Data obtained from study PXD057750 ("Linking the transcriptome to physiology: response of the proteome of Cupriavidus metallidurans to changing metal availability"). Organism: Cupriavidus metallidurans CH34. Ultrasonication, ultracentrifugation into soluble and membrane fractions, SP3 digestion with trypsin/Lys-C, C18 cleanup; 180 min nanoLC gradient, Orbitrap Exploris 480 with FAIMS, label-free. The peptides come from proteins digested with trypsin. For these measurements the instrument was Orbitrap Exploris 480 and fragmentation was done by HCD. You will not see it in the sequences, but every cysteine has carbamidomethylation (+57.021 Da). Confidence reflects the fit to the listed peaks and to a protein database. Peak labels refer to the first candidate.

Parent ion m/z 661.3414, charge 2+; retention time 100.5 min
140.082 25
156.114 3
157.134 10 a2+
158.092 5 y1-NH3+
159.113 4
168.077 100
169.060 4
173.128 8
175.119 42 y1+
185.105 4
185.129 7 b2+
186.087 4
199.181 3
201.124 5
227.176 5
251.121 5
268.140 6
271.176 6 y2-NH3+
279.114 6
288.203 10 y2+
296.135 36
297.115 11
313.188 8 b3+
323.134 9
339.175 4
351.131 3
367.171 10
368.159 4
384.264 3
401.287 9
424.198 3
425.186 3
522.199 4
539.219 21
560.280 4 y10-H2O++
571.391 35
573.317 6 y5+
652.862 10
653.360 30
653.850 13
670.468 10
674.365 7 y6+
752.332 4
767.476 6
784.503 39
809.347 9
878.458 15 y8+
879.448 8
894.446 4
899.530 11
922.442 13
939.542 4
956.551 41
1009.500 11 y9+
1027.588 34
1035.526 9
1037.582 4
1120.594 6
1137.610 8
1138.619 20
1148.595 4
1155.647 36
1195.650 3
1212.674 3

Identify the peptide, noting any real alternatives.
ALQMGFTGPMLR (confidence 0.99)